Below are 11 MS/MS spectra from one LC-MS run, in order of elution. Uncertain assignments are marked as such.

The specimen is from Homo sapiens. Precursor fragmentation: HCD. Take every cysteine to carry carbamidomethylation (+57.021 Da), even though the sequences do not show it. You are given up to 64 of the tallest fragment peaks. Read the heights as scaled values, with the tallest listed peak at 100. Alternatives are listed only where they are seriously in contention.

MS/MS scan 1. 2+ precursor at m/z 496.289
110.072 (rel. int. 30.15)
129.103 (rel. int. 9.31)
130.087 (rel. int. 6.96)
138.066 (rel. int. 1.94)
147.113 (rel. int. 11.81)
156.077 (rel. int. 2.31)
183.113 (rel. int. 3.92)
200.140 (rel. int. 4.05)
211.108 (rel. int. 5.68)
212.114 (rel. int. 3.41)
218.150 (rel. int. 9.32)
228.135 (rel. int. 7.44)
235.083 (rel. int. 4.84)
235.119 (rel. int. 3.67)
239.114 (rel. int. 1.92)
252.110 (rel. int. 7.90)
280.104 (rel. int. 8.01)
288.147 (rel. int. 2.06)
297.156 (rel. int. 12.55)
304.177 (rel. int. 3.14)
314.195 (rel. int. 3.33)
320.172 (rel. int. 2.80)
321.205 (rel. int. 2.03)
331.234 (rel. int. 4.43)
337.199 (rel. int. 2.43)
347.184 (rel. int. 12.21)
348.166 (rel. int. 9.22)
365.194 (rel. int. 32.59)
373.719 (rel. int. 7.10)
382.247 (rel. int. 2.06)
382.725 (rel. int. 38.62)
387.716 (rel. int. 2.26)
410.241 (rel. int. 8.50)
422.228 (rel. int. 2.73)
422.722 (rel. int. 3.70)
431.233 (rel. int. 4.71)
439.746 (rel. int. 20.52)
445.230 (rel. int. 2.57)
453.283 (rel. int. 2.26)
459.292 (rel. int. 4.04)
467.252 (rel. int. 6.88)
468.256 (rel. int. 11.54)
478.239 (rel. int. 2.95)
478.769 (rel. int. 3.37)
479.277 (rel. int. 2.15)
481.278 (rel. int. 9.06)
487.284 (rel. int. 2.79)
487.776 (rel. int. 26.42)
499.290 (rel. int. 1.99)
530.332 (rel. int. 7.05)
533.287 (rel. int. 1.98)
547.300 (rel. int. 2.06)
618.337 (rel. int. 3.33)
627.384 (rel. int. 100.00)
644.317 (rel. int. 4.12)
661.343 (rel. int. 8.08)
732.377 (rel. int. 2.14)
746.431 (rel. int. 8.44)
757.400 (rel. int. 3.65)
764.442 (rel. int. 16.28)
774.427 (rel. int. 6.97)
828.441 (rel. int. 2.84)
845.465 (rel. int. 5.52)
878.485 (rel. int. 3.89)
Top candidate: INHPAQLAK [very high, 99%]
Formula: C44H74N14O12
Protein's organism: Homo sapiens
Residues the ladder does not order: none
What each peak is: 110.07 is imm. H, 129.10 is y1-H2O, 130.09 is y1-NH3, 147.11 is y1, 200.14 is a2, 211.11 is b2-NH3, 218.15 is y2, 228.14 is b2, 235.12 is HP internal, 252.11 is NH internal, 297.16 is PAQ internal, 314.20 is y6²⁺, 331.23 is y3, 337.20 is a3, 347.18 is b3-H2O, 348.17 is b3-NH3, 365.19 is b3, 382.73 is y7²⁺, 387.72 is b7²⁺, 410.24 is PAQL internal, 431.23 is y8-NH3²⁺, 439.75 is y8²⁺, 459.29 is y4, 481.28 is PAQLA internal, 487.28 is parent-H2O²⁺, 487.78 is parent-NH3²⁺, 530.33 is y5, 533.29 is b5, 627.38 is y6, 644.32 is b6-NH3, 661.34 is b6, 746.43 is a7, 757.40 is b7-NH3, 764.44 is y7, 774.43 is b7, 828.44 is b8-NH3, 845.47 is b8, 878.49 is y8

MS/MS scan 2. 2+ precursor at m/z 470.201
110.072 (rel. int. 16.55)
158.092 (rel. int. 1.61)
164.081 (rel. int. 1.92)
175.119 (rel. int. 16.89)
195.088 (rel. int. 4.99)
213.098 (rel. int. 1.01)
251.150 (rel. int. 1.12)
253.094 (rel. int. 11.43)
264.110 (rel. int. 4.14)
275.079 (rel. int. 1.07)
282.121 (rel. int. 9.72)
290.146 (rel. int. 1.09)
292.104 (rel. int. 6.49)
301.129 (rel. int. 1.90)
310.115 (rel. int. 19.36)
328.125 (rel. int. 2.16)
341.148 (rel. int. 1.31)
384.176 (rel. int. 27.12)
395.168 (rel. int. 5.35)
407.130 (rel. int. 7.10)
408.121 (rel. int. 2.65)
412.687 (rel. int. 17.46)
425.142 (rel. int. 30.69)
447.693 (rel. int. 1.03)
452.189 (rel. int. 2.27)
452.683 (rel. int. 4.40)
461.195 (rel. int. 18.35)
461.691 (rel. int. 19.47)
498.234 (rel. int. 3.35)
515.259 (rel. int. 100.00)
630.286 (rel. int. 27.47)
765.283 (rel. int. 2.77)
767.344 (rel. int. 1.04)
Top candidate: N(deam)GHDPQDR [very high, 99%]
Formula: C36H54N14O16
Protein's organism: Homo sapiens
Residues the ladder does not order: P5-Q6
What each peak is: 110.07 is imm. H, 158.09 is y1-NH3, 175.12 is y1, 195.09 is GH internal, 253.09 is HD internal, 282.12 is a3, 290.15 is y2, 292.10 is b3-H2O, 310.12 is b3, 341.15 is DPQ internal, 384.18 is y6²⁺, 407.13 is b4-H2O, 408.12 is b4-NH3, 412.69 is y7²⁺, 425.14 is b4, 461.20 is parent-H2O²⁺, 461.69 is parent-NH3²⁺, 498.23 is y4-NH3, 515.26 is y4, 630.29 is y5, 765.28 is b7, 767.34 is y6

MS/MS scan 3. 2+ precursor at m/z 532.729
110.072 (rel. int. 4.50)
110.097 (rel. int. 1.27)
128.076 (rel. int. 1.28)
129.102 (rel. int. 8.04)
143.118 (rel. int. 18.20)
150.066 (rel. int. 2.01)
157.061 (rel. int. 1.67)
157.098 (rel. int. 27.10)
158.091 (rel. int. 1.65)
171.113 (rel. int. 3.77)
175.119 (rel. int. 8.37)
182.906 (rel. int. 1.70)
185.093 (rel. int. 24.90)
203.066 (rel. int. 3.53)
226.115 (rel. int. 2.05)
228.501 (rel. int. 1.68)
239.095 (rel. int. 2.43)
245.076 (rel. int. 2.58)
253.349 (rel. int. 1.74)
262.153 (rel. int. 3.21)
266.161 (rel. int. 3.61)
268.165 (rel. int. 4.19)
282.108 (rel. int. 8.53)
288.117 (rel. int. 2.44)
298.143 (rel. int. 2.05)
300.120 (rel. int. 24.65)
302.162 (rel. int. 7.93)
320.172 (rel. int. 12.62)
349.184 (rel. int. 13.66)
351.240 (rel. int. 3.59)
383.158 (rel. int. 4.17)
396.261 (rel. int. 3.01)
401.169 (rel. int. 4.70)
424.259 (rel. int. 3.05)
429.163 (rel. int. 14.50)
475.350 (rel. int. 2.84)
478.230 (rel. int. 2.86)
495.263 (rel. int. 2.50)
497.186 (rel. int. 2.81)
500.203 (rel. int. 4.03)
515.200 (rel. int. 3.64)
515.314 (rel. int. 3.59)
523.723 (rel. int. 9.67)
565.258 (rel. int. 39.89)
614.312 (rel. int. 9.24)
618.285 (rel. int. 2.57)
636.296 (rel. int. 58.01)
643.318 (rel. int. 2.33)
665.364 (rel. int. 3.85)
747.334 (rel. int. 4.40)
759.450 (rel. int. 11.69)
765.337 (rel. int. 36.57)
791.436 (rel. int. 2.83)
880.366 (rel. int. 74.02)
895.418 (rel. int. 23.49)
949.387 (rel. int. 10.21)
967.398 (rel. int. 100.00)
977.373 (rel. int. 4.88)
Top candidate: PSDEASESSR [very high, 99%]
Formula: C40H65N13O21
Protein's organism: Homo sapiens
Residues the ladder does not order: none
What each peak is: 157.10 is a2, 158.09 is y1-NH3, 175.12 is y1, 185.09 is b2, 203.07 is SD internal, 245.08 is DE internal, 262.15 is y2, 282.11 is b3-H2O, 288.12 is EAS internal, 300.12 is b3, 349.18 is y3, 401.17 is a4, 429.16 is b4, 478.23 is y4, 500.20 is b5, 523.72 is parent-H2O²⁺, 565.26 is y5, 618.29 is y6-H2O, 636.30 is y6, 747.33 is y7-H2O, 765.34 is y7, 880.37 is y8, 949.39 is y9-H2O, 967.40 is y9

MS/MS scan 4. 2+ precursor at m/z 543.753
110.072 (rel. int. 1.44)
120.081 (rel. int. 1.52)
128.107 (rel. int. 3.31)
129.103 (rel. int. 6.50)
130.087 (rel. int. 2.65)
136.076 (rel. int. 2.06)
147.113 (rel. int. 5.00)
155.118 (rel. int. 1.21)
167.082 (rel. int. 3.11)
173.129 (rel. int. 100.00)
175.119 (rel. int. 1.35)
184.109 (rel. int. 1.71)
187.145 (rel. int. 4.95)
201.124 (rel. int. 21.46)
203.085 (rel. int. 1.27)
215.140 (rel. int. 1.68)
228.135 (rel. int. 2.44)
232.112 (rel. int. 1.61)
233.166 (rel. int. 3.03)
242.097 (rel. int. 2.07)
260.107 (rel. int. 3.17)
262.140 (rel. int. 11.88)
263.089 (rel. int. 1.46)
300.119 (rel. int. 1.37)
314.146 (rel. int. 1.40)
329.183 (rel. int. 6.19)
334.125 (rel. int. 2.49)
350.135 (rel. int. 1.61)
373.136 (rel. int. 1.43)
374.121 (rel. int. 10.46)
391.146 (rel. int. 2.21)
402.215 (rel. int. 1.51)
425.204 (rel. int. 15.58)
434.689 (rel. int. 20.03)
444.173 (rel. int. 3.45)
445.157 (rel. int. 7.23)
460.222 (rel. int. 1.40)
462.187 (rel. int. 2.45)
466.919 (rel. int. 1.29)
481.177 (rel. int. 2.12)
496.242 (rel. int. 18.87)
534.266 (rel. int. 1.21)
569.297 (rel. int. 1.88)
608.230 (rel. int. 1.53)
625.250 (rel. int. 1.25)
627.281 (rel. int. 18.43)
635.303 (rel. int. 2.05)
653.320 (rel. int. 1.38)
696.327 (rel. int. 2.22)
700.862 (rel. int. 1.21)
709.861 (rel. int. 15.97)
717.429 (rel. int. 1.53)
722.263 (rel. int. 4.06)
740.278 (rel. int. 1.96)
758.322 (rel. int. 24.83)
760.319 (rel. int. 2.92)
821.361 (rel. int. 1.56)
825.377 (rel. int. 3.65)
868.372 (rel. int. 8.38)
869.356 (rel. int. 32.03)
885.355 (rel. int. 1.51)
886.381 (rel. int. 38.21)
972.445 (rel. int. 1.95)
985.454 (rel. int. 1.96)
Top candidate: TVQMMAYDK [very high, 99%]
Formula: C46H75N11O15S2
Protein's organism: Homo sapiens
Residues the ladder does not order: none
What each peak is: 129.10 is y1-H2O, 130.09 is y1-NH3, 136.08 is imm. Y, 147.11 is y1, 173.13 is a2, 201.12 is b2, 203.09 is MA internal, 228.14 is VQ internal, 232.11 is QM-CO internal, 260.11 is QM internal, 262.14 is y2, 263.09 is MM internal, 314.15 is y5²⁺, 329.18 is b3, 334.13 is MMA internal, 350.14 is AYD internal, 391.15 is QMM internal, 425.20 is y3, 434.69 is y7-H2O²⁺, 460.22 is b4, 462.19 is QMMA internal, 481.18 is MAYD internal, 496.24 is y4, 627.28 is y5, 758.32 is y6, 868.37 is y7-H2O, 869.36 is y7-NH3, 886.38 is y7, 985.45 is y8

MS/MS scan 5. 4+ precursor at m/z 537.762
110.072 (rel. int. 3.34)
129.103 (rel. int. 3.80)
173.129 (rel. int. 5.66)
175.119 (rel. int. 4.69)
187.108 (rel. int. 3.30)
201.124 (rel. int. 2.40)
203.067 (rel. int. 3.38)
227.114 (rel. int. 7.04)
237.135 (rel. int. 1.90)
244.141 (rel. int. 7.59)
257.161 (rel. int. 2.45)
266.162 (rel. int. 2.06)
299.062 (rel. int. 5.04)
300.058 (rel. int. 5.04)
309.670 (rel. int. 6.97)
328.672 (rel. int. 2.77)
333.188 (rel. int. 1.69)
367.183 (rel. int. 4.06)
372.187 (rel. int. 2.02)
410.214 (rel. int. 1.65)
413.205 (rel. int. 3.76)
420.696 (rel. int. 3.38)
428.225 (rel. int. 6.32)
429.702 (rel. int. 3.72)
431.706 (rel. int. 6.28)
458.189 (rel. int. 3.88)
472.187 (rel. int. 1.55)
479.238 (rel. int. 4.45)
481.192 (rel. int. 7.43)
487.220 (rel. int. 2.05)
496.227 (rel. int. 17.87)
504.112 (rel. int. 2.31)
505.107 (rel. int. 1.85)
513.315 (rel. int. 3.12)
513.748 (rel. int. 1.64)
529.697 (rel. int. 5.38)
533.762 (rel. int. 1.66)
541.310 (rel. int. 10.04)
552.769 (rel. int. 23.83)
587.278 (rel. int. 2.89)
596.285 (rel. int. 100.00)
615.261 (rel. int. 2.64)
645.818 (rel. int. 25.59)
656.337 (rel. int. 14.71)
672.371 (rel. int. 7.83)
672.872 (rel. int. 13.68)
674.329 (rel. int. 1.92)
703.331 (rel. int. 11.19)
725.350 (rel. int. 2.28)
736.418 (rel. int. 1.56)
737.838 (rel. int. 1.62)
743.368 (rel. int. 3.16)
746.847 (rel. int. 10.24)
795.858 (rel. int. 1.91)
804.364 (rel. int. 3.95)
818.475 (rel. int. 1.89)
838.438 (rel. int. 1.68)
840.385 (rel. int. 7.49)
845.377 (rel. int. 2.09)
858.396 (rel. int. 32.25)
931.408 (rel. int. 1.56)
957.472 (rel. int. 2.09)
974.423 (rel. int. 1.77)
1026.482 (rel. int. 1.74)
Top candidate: SRPSLDSDVSLEEDRESAR [very high, 99%]
Formula: C85H142N28O37
Protein's organism: Homo sapiens
Residues the ladder does not order: S1-R2, P3-S4, R15-E16, S17-A18
What each peak is: 173.13 is SL-CO internal, 175.12 is y1, 187.11 is VS internal, 201.12 is SL internal, 203.07 is DS internal, 227.11 is b2-NH3, 244.14 is b2, 309.67 is y5²⁺, 328.67 is b6²⁺, 333.19 is y3, 367.18 is y6²⁺, 372.19 is b7²⁺, 410.21 is b4-H2O, 413.21 is PSLD internal, 420.70 is b8-H2O²⁺, 428.23 is b4, 429.70 is b8²⁺, 431.71 is y7²⁺, 479.24 is b9²⁺, 487.22 is y8-H2O²⁺, 496.23 is y8²⁺, 513.32 is a5, 513.75 is b10-H2O²⁺, 541.31 is b5, 552.77 is y9²⁺, 587.28 is y10-H2O²⁺, 596.29 is y10²⁺, 615.26 is PSLDSD internal, 645.82 is y11²⁺, 656.34 is b6, 703.33 is y12²⁺, 737.84 is y13-H2O²⁺, 743.37 is b7, 746.85 is y13²⁺, 804.36 is y14²⁺, 840.39 is b8-H2O, 845.38 is y7-NH3, 858.40 is b8, 957.47 is b9, 974.42 is y8-NH3, 1026.48 is b10-H2O

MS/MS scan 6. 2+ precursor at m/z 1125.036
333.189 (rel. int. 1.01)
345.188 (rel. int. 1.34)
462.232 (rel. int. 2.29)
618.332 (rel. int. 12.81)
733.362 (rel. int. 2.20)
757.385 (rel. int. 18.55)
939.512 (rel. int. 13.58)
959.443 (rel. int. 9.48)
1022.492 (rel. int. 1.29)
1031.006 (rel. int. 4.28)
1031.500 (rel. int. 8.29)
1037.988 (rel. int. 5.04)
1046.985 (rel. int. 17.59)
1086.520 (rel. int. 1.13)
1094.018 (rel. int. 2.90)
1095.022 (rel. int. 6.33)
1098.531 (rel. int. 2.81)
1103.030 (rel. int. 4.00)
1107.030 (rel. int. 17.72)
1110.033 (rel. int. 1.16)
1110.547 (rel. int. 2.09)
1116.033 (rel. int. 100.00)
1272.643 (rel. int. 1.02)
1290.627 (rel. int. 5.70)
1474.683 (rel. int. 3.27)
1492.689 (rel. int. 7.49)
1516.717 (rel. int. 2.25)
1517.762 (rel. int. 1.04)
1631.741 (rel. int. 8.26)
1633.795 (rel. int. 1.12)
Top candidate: TSRPSLDSDVSLEEDRESAR [high, 90%]
Formula: C89H149N29O39
Protein's organism: Homo sapiens
Residues the ladder does not order: T1-S2, P4-D7, S8-D9, V10-E14, S18-A19
What each peak is: 333.19 is y3, 345.19 is b3, 462.23 is y4, 618.33 is y5, 733.36 is y6, 757.39 is b7, 959.44 is b9, 1022.49 is y18-NH3²⁺, 1031.01 is y18²⁺, 1031.50 is y18²⁺+i, 1037.99 is b19²⁺, 1086.52 is y9-H2O, 1116.03 is parent-H2O²⁺, 1290.63 is y11, 1474.68 is y13-H2O, 1492.69 is y13, 1516.72 is b14, 1631.74 is b15

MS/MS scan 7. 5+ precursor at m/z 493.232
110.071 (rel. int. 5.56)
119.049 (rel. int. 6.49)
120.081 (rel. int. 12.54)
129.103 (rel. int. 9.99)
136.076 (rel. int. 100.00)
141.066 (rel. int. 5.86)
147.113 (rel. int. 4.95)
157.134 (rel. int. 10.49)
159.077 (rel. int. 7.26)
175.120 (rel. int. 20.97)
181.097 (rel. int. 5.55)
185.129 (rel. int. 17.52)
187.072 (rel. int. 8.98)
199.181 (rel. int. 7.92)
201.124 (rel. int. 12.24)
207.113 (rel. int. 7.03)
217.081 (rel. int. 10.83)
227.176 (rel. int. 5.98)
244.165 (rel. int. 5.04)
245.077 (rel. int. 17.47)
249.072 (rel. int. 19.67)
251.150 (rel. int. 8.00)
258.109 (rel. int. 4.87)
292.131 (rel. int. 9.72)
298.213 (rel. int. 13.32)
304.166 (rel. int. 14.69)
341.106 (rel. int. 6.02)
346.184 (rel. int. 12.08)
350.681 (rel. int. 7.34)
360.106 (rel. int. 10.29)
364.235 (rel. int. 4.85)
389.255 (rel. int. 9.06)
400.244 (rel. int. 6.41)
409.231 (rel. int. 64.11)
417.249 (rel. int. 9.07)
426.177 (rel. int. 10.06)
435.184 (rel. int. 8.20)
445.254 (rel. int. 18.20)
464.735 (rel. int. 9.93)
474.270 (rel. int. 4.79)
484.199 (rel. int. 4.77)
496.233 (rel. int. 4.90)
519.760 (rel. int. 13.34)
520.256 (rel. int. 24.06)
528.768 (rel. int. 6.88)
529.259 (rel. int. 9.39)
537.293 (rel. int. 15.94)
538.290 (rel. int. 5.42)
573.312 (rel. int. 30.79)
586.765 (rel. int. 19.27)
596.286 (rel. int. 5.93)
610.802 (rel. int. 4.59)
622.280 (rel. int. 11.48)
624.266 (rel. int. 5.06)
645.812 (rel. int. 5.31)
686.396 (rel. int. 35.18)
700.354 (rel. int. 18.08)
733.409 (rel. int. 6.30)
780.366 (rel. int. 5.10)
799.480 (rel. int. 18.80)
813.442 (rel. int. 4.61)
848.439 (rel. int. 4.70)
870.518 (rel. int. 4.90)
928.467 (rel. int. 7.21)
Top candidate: (carb)-RHLEEDYADAYQDLYQPHR [high, 90%]
Formula: C107H152N32O36
Protein's organism: Homo sapiens
Residues the ladder does not order: R1-D9, P17-H18
What each peak is: 110.07 is imm. H, 136.08 is imm. Y, 175.12 is y1, 258.11 is ADA internal, 350.68 is y5²⁺, 409.23 is y3, 464.74 is y7²⁺, 519.76 is y8-H2O²⁺, 528.77 is y8²⁺, 537.29 is y4, 622.28 is b10²⁺, 645.81 is y10²⁺, 700.35 is y5, 813.44 is y6, 928.47 is y7

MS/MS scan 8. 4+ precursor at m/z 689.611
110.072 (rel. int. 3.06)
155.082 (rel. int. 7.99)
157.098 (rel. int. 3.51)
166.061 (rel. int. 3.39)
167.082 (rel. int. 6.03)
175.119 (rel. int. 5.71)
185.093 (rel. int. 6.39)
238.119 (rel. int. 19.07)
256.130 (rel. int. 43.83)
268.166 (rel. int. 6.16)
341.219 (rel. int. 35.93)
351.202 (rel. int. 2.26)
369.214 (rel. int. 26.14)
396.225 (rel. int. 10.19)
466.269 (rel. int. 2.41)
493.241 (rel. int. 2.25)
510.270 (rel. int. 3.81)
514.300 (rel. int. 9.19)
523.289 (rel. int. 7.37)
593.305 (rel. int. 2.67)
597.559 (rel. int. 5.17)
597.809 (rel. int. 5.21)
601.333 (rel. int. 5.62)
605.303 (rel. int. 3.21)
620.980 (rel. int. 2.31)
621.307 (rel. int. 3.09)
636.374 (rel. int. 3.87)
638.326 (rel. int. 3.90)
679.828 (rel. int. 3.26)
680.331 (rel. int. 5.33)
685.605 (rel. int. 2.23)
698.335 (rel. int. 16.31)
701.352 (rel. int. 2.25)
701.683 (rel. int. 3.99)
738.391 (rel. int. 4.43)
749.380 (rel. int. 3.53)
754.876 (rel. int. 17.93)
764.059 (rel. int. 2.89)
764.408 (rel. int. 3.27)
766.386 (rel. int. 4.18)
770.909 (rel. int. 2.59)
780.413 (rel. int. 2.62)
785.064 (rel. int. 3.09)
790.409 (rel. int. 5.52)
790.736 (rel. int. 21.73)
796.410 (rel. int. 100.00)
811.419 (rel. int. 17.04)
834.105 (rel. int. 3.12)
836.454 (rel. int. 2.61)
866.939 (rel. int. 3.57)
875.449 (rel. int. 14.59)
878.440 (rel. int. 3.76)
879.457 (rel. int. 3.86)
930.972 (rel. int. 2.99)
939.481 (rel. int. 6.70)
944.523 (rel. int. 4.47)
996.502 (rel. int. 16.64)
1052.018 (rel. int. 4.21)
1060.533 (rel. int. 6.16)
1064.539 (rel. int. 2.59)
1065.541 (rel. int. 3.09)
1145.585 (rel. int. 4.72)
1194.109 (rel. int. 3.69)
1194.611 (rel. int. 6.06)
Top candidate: PSAIPGLQNQQLLGERGEEHSPLER [very high, 99%]
Formula: C117H191N37O40
Protein's organism: Homo sapiens
Residues the ladder does not order: P1-S2, G14-E15, R16-E19, P22-E24
What each peak is: 110.07 is imm. H, 155.08 is PG internal, 157.10 is a2, 167.08 is b2-H2O, 175.12 is y1, 185.09 is b2, 238.12 is b3-H2O, 256.13 is b3, 268.17 is IPG internal, 341.22 is a4, 351.20 is b4-H2O, 369.21 is b4, 396.23 is PGLQ internal, 466.27 is b5, 510.27 is PGLQN internal, 514.30 is y4, 523.29 is b6, 601.33 is y5, 605.30 is y10²⁺, 636.37 is b7, 638.33 is PGLQNQ internal, 698.34 is y12²⁺, 738.39 is y6, 754.88 is y13²⁺, 764.06 is y20³⁺, 796.41 is y21³⁺, 811.42 is y14²⁺, 834.11 is y22³⁺, 866.94 is y15-NH3²⁺, 875.45 is y15²⁺, 930.97 is y16-NH3²⁺, 939.48 is y16²⁺, 996.50 is y17²⁺, 1052.02 is y18-NH3²⁺, 1060.53 is y18²⁺, 1145.59 is y20²⁺, 1194.11 is y21²⁺, 1194.61 is y21²⁺+i

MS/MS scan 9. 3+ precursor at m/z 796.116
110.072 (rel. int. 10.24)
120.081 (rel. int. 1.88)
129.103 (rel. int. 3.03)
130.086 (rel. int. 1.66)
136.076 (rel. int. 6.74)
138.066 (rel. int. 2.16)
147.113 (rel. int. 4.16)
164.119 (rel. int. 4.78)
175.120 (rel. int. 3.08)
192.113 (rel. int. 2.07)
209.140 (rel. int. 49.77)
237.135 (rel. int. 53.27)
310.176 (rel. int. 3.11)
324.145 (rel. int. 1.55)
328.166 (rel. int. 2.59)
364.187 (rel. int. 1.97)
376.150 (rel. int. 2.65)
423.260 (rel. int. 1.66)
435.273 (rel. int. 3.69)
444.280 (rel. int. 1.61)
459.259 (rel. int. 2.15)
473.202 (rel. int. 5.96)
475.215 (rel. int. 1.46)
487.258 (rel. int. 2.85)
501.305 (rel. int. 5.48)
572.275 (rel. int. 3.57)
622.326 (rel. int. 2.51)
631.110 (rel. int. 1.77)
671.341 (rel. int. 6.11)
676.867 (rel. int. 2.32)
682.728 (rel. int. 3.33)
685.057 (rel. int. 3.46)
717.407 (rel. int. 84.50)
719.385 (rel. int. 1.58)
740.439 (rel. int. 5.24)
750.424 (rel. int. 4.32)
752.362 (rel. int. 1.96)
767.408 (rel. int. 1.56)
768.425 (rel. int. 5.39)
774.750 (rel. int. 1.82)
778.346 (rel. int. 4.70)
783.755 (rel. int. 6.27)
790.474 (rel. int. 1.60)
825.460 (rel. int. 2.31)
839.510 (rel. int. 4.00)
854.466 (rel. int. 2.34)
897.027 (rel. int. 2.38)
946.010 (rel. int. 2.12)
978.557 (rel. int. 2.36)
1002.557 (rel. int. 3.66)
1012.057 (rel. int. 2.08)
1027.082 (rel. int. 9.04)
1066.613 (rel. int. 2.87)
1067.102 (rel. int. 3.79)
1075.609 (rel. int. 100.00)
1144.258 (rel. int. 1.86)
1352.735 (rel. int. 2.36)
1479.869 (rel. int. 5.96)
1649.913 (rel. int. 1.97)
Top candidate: HVPPYDVVPSMRPVVLVGPSLK [high, 90%]
Formula: C111H180N28O28S
Protein's organism: Homo sapiens
Residues the ladder does not order: H1-V2, P9-V17, P19-L21
What each peak is: 110.07 is imm. H, 129.10 is y1-H2O, 130.09 is y1-NH3, 136.08 is imm. Y, 147.11 is y1, 209.14 is a2, 237.14 is b2, 376.15 is PYD internal, 444.28 is y4, 473.20 is PPYD internal, 501.31 is y5, 572.28 is PPYDV internal, 671.34 is PPYDVV internal, 685.06 is y19³⁺, 717.41 is y20³⁺, 740.44 is y14²⁺, 839.51 is y16²⁺, 897.03 is y17²⁺, 978.56 is y18²⁺, 1012.06 is b19-NH3²⁺, 1027.08 is y19²⁺, 1066.61 is y20-H2O²⁺, 1067.10 is y20-NH3²⁺, 1075.61 is y20²⁺, 1479.87 is y14

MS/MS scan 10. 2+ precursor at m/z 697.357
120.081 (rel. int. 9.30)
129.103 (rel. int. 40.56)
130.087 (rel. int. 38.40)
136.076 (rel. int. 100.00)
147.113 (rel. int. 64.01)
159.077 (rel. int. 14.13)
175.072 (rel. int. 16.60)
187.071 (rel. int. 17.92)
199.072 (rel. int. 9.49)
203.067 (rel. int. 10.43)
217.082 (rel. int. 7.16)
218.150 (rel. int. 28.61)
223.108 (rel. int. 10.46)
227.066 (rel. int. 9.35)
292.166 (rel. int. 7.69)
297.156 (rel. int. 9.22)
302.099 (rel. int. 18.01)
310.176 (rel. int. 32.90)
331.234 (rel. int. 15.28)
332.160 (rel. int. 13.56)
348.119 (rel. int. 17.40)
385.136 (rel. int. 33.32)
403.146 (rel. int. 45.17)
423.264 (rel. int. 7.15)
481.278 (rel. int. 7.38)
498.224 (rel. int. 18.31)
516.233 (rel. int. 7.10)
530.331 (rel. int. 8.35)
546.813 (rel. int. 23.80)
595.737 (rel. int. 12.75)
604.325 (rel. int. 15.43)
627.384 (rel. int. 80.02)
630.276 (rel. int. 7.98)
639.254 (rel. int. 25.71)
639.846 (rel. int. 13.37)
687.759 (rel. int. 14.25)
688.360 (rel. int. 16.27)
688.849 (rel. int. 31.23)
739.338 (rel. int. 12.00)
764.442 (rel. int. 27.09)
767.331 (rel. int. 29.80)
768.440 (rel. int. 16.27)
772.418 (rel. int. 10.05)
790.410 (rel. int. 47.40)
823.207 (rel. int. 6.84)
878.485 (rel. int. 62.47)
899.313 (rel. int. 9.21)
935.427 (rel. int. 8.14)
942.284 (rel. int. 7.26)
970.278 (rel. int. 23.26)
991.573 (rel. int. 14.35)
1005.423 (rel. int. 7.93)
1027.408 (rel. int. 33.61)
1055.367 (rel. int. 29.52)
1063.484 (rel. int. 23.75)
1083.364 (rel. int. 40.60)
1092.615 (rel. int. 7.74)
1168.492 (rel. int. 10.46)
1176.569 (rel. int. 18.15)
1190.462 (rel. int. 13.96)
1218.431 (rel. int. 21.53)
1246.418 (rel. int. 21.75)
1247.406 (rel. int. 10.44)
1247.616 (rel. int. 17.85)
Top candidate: DADTINHPAQLAK [very high, 99%]
Formula: C59H96N18O21
Protein's organism: Homo sapiens
Residues the ladder does not order: none
What each peak is: 129.10 is y1-H2O, 130.09 is y1-NH3, 147.11 is y1, 159.08 is a2, 187.07 is b2, 199.07 is DT-H2O internal, 217.08 is DT internal, 218.15 is y2, 297.16 is PAQ internal, 302.10 is b3, 331.23 is y3, 385.14 is b4-H2O, 403.15 is b4, 481.28 is PAQLA internal, 498.22 is b5-H2O, 516.23 is b5, 530.33 is y5, 546.81 is y10²⁺, 604.33 is y11²⁺, 627.38 is y6, 630.28 is b6, 639.85 is y12²⁺, 688.36 is parent-H2O²⁺, 688.85 is parent-NH3²⁺, 739.34 is a7, 764.44 is y7, 767.33 is b7, 878.49 is y8, 935.43 is b9, 991.57 is y9, 1063.48 is b10, 1092.62 is y10, 1176.57 is b11, 1247.62 is b12

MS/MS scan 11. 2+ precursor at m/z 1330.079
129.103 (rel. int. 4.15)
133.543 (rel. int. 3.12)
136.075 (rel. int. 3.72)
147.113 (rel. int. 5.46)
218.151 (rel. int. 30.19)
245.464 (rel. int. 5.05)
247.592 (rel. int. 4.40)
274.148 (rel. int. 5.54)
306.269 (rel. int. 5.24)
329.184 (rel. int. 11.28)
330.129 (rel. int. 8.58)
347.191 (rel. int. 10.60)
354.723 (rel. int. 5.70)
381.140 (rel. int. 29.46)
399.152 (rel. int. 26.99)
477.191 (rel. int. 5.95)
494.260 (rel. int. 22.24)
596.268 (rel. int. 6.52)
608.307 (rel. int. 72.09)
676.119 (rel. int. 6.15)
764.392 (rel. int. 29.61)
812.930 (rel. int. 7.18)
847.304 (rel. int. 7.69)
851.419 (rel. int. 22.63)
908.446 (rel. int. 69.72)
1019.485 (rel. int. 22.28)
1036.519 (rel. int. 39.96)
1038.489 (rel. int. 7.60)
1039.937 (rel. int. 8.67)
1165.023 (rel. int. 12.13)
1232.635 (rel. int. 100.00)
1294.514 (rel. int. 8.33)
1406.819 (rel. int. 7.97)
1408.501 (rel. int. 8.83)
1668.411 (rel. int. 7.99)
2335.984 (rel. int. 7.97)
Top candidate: N(deam)VSYCGVLDEECPVQGSGVNFEAK [moderate, 80%] or NVSYCGVLDEECPVQGSGVNFEAK via the M+1 peak [very low, 10%]
The extra dalton could be deamidation or an isotope peak.
Protein's organism: Homo sapiens
What each peak is under the best match: 129.10 is y1-H2O, 136.08 is imm. Y, 147.11 is y1, 218.15 is y2, 329.18 is y3-H2O, 347.19 is y3, 494.26 is y4, 608.31 is y5, 764.39 is y7, 851.42 is y8, 908.45 is y9, 1019.49 is y10-NH3, 1036.52 is y10, 1232.64 is y12